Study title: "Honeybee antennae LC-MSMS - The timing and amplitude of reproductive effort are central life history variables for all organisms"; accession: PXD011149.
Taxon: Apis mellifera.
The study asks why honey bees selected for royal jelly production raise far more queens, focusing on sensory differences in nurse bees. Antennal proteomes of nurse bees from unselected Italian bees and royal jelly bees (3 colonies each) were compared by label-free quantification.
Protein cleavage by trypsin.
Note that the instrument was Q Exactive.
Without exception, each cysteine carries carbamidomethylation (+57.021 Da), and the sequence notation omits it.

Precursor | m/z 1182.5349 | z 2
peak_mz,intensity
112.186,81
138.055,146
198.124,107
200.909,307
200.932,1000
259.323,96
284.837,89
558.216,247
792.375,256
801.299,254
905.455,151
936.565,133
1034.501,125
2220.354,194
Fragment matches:
| m/z | ion |
|---|---|
| 558.22 | b5 |
| 792.38 | y7 |
| 801.30 | b7 |
| 905.46 | y8 |
| 1034.50 | y9 |
Peptide call: (ac)-SNDQANELSETVELSSNDIEK (prob. 90%)
Chemical formula: C95H154N26O44 | Calculated mass: 2363.0612 Da | Mass error: -2.5 ppm | Bonds covered: 5 of 20 | Protein: Alpha-endosulfine (LOC113218850, A0A7M7L3R4) | Residues: 2-22 | Precursor neutral mass: 2363.055 Da